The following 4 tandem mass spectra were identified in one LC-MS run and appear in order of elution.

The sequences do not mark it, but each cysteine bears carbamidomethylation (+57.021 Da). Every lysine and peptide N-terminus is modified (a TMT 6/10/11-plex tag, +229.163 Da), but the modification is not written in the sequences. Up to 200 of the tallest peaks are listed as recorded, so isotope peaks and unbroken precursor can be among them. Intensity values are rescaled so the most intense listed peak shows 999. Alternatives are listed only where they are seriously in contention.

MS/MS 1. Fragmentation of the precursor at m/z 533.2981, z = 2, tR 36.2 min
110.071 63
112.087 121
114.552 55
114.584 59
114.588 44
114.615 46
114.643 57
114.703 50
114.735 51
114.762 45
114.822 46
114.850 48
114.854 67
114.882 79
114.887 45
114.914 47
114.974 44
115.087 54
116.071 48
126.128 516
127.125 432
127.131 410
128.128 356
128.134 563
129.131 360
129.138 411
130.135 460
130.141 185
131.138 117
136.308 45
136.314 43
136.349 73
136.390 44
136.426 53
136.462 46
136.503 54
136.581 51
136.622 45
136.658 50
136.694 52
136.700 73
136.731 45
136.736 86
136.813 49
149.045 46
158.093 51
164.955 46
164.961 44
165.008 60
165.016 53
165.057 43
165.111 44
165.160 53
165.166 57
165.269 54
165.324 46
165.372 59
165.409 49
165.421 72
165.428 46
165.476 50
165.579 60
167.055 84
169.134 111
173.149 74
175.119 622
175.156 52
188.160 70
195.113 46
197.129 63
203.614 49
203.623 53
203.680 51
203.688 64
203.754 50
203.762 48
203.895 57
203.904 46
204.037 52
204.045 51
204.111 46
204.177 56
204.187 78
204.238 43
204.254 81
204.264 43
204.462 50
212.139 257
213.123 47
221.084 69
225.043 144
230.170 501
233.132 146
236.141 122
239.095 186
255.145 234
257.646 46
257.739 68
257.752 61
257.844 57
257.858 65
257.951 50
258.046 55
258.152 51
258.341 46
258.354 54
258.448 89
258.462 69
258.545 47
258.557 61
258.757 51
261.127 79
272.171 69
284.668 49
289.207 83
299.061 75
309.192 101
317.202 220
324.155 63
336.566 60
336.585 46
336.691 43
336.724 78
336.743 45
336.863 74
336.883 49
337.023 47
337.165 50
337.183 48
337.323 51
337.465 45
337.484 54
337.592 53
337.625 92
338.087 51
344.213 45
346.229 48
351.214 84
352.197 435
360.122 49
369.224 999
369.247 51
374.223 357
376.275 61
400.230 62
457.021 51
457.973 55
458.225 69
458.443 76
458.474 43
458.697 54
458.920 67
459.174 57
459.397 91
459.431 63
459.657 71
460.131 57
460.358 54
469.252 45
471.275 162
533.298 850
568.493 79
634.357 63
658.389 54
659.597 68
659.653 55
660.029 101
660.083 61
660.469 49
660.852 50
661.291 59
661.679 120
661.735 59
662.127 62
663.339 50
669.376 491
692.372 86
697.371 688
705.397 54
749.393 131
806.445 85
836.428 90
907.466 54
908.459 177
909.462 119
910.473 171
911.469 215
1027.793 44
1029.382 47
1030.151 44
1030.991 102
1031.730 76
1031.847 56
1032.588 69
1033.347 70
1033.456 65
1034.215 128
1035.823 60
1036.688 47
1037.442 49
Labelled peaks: 369.224 y3; 533.298 parent²⁺; 697.371 b5; 175.119 y1; 128.134 reporter; 126.128 reporter; 230.170 intact tag; 669.376 a5; 130.135 reporter; 352.197 y3-NH3; 127.125 reporter; 129.138 reporter; 127.131 reporter; 129.131 reporter; 374.223 b2; 128.128 reporter; 255.145 y2-NH3; 317.202 b1; 130.141 reporter; 471.275 b3; 749.393 y7; 112.087 immonium R-NH3; 131.138 reporter; 692.372 y6; 351.214 y3-H2O; 289.207 a1; 272.171 y2; 324.155 PPE internal; 158.093 y1-NH3; 346.229 a2
Putative peptide: SGPPEPPR
Confidence: secure, 99%
Modified residues: only the fixed ones
Monoisotopic mass: 1064.5817 Da
Precursor error: -0.1 ppm
Backbone bonds with an ion: 6 of 7
From protein: WAS/WASL-interacting protein family member 1 (Wipf1, Q8K1I7)
Species: Mus musculus

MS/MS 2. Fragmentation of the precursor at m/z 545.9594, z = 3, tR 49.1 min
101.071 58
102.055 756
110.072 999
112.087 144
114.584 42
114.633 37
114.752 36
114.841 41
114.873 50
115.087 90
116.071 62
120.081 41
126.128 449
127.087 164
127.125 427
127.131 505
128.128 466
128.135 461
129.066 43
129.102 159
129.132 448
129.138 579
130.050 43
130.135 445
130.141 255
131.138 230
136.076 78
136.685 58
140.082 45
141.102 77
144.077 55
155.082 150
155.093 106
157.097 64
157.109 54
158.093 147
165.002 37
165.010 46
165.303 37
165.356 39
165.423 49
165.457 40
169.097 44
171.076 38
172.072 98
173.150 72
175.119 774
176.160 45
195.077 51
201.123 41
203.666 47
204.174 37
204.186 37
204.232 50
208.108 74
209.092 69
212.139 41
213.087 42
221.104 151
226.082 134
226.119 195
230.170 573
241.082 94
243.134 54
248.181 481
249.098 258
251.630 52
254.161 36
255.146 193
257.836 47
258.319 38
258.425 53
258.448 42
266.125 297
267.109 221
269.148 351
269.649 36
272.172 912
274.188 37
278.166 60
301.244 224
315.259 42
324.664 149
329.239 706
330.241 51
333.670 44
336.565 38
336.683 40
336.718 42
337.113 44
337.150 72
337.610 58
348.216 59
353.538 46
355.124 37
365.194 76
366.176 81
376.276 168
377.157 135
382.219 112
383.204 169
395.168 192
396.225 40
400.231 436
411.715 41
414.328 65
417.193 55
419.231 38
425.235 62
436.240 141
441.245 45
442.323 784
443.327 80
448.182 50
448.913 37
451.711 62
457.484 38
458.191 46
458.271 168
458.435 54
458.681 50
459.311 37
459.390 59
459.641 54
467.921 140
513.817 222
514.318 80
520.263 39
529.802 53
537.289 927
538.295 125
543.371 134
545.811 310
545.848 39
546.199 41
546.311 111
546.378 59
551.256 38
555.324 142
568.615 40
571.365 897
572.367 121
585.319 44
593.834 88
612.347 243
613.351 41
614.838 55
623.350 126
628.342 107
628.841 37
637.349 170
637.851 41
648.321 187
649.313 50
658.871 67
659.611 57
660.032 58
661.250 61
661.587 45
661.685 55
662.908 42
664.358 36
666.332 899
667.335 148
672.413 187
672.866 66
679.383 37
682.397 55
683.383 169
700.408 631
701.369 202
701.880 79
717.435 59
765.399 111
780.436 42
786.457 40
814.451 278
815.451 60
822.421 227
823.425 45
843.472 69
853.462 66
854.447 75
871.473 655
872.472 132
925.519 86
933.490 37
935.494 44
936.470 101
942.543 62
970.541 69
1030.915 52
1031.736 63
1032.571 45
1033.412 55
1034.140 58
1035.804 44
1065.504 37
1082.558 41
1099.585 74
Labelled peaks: 110.072 immonium H; 537.289 y4; 272.172 y2; 666.332 y5; 571.365 b3; 442.323 b2; 175.119 y1; 102.055 immonium E; 329.239 b1; 871.473 b6; 700.408 b4; 129.138 reporter; 230.170 intact tag; 127.131 reporter; 128.128 reporter; 128.135 reporter; 126.128 reporter; 129.132 reporter; 130.135 reporter; 400.231 y3; 127.125 reporter; 269.148 y4²⁺; 266.125 HQ internal; 814.451 b5; 249.098 EH-H2O internal; 130.141 reporter; 131.138 reporter; 822.421 y7; 301.244 a1; 267.109 EH internal; 226.119 QP internal; 255.146 y2-NH3; 395.168 EHQ internal; 648.321 y5-H2O; 672.413 a4; 383.204 y6²⁺; 129.102 GV-CO internal; 324.664 y5-H2O²⁺; 667.335 y5 M+1; 158.093 y1-NH3; 112.087 immonium R-NH3; 377.157 EHQ-H2O internal; 543.371 a3; 872.472 b6 M+1; 538.295 y4 M+1; 572.367 b3 M+1; 382.219 y3-H2O; 765.399 y6; 936.470 y8; 172.072 NG internal; 366.176 VEH internal; 443.327 b2 M+1; 854.447 b6-NH3; 1099.585 b8; 970.541 b7; 843.472 a6; 853.462 b6-H2O; 414.328 a2; 157.097 GV internal; 942.543 a7; 815.451 b5 M+1; 101.071 immonium Q; 144.077 NG-CO internal; 682.397 b4-H2O; 243.134 LE internal; 157.109 y1-H2O; 330.241 b1 M+1; 823.425 y7 M+1; 333.670 y5²⁺; 1082.558 b8-NH3; 411.715 y7²⁺; 786.457 a5; 520.263 y4-NH3; 1065.504 y9; 254.161 y2-H2O; 269.649 y4²⁺ M+1
Putative peptide: VLEENGVEHQPR
Confidence: secure, 99%
Modified residues: only the fixed ones
Monoisotopic mass: 1634.8579 Da
Precursor error: -0.9 ppm
Backbone bonds with an ion: 11 of 11
From protein: Oxysterol-binding protein-related protein 3 (Osbpl3, Q9DBS9)
Species: Mus musculus

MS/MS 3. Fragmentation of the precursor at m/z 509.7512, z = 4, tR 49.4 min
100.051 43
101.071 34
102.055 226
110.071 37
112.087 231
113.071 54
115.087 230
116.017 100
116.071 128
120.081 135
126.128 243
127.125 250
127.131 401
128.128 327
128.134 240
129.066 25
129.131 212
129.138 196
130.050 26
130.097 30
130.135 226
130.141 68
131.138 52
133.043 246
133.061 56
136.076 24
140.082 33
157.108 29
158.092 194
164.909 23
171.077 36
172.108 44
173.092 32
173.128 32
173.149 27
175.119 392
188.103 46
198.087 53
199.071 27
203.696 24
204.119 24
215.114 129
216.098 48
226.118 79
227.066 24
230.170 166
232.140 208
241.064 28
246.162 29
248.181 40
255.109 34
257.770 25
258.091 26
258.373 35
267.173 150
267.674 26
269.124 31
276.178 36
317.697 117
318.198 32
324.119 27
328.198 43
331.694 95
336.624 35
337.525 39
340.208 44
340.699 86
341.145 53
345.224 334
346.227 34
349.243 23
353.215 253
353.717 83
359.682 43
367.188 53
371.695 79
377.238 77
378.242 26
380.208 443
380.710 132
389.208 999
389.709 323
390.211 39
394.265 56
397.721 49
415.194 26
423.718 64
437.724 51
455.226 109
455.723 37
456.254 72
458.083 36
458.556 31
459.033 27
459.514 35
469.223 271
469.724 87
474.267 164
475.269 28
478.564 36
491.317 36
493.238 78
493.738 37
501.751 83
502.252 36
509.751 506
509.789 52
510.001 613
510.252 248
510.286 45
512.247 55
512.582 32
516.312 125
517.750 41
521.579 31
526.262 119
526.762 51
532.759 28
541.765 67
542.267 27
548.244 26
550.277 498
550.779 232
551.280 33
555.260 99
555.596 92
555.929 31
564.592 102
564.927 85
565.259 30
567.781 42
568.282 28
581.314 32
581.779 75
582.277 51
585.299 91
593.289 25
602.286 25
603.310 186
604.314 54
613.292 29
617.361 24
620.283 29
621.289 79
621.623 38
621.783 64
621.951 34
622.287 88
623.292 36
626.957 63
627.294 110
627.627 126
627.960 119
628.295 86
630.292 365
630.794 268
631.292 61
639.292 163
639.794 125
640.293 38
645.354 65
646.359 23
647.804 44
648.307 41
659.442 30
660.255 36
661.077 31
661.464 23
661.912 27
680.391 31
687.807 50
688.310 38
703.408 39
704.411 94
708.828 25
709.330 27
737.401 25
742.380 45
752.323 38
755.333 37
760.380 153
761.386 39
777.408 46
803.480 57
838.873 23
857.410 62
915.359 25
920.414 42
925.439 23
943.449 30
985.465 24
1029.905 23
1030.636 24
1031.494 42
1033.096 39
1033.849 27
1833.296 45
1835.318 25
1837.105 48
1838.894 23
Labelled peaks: 389.208 b4²⁺; 510.001 parent⁴⁺ M+1; 509.751 parent⁴⁺; 550.277 y9²⁺; 380.208 y6²⁺; 127.131 reporter; 175.119 y1; 630.292 y10²⁺; 345.224 y3; 128.128 reporter; 389.709 b4²⁺ M+1; 469.223 b5²⁺; 630.794 y10²⁺ M+1; 127.125 reporter; 510.252 parent⁴⁺ M+2; 133.043 immonium C(cam); 126.128 reporter; 128.134 reporter; 550.779 y9²⁺ M+1; 112.087 immonium R-NH3; 102.055 immonium E; 130.135 reporter; 129.131 reporter; 232.140 y2; 129.138 reporter; 158.092 y1-NH3; 603.310 y5; 230.170 intact tag; 474.267 y4; 639.292 b8²⁺; 760.380 b4-NH3; 267.173 b2²⁺; 120.081 immonium F; 380.710 y6²⁺ M+1; 215.114 y2-NH3; 639.794 b8²⁺ M+1; 516.312 b2-NH3; 564.592 b11³⁺; 331.694 b3²⁺; 585.299 y5-H2O; 622.287 y10-NH3²⁺ M+1; 469.724 b5²⁺ M+1; 564.927 b11³⁺ M+1; 501.751 y8²⁺; 621.289 b13³⁺; 226.118 PQ internal; 371.695 y6-NH3²⁺; 493.238 y8-NH3²⁺; 377.238 b1; 581.779 b7²⁺; 456.254 y4-H2O; 130.141 reporter; 541.765 y9-NH3²⁺; 645.354 b3-NH3; 621.783 y10-NH3²⁺; 857.410 y7-NH3; 631.292 y10²⁺ M+2; 604.314 y5 M+1; 367.188 y9³⁺; 341.145 PQD internal; 131.138 reporter; 437.724 y7²⁺; 582.277 b7²⁺ M+1; 687.807 y11²⁺; 777.408 b4; 742.380 y6-NH3; 328.198 y3-NH3; 920.414 b5-NH3; 517.750 b6²⁺; 761.386 b4-NH3 M+1; 390.211 b4²⁺ M+2; 621.623 b13³⁺ M+1; 688.310 y11²⁺ M+1; 640.293 b8²⁺ M+2; 752.323 y12²⁺; 755.333 PQDREE internal; 493.738 y8-NH3²⁺ M+1; 502.252 y8²⁺ M+1; 478.564 b9³⁺; 346.227 y3 M+1; 101.071 immonium Q; 551.280 y9²⁺ M+2; 521.579 b10³⁺; 565.259 b11³⁺ M+2; 157.108 y1-H2O; 475.269 y4 M+1; 542.267 y9-NH3²⁺ M+1; 709.330 b9-NH3²⁺ M+1; 415.194 REE internal; 258.091 CP internal; 267.674 b2²⁺ M+1; 378.242 b1 M+1; 602.286 b12³⁺; 708.828 b9-NH3²⁺; 985.465 y8-NH3; 646.359 b3-NH3 M+1; 349.243 a1
Putative peptide: FREDCPQDREELGR
Confidence: secure, 99%
Modified residues: only the fixed ones
Monoisotopic mass: 2034.9744 Da
Precursor error: +0.6 ppm
Backbone bonds with an ion: 13 of 13
From protein: FAD-linked sulfhydryl oxidase ALR (Gfer, P56213)
Species: Mus musculus

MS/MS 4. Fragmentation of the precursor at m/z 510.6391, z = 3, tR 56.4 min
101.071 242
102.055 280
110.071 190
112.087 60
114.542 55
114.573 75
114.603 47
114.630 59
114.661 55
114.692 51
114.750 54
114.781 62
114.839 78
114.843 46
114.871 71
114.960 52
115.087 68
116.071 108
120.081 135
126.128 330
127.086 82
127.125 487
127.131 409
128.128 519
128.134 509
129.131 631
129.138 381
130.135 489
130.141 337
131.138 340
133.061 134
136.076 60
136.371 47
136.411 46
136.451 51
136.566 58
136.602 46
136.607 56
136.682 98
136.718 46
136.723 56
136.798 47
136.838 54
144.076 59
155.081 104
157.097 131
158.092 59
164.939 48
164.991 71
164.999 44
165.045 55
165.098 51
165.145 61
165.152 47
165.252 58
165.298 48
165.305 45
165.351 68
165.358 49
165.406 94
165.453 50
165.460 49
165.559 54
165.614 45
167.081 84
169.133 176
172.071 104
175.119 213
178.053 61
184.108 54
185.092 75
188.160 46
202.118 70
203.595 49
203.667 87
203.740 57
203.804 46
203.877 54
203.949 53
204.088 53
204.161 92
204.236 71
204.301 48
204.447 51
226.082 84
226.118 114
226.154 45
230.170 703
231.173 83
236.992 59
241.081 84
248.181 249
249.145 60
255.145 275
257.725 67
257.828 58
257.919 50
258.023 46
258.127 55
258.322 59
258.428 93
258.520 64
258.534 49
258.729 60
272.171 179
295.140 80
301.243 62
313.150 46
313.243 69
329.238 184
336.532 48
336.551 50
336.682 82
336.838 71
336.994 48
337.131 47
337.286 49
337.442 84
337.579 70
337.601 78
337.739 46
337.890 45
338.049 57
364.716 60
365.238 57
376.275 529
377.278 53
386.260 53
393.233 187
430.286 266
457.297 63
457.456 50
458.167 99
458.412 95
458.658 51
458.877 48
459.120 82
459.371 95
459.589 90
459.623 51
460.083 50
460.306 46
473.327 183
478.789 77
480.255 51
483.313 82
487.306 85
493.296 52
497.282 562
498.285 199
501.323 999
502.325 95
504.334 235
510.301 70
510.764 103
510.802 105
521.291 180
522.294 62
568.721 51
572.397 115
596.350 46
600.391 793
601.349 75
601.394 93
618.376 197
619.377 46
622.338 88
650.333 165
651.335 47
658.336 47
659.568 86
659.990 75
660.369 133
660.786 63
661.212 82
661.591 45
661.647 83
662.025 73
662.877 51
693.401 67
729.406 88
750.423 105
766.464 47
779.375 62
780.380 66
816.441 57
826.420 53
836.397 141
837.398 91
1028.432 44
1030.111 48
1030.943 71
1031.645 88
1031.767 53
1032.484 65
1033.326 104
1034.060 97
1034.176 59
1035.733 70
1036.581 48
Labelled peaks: 501.323 b3; 600.391 b4; 230.170 intact tag; 129.131 reporter; 376.275 y1; 128.128 reporter; 128.134 reporter; 130.135 reporter; 127.125 reporter; 127.131 reporter; 129.138 reporter; 131.138 reporter; 130.141 reporter; 126.128 reporter; 430.286 b2; 101.071 immonium Q; 504.334 y2; 618.376 y3; 329.238 b1; 473.327 a3; 572.397 a4; 502.325 b3 M+1; 601.394 b4 M+1; 729.406 y4-NH3; 487.306 y2-NH3; 231.173 intact tag M+1; 483.313 b3-H2O; 295.140 PSQ-H2O internal; 301.243 a1; 816.441 y5-NH3; 377.278 y1 M+1; 766.464 b6-H2O; 619.377 y3 M+1; 313.150 PSQ internal
Putative peptide: VTAVPSQNQK
Confidence: secure, 99%
Modified residues: only the fixed ones
Monoisotopic mass: 1528.8979 Da
Precursor error: -1.6 ppm
Backbone bonds with an ion: 7 of 9
From protein: Transmembrane protein 214 (Tmem214, Q8BM55)
Species: Mus musculus

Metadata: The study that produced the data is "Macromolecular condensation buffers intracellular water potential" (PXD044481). The specimen is from Mus musculus. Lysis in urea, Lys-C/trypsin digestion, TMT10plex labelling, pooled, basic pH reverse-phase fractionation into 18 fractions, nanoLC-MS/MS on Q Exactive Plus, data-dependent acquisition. The sample: material: primary lung fibroblasts; tmt channels: control, hypoosmotic, hyperosmotic, low temperature, high temperature (duplicates) mixed in one run. Digested with trypsin. MS2 fragmentation method: HCD.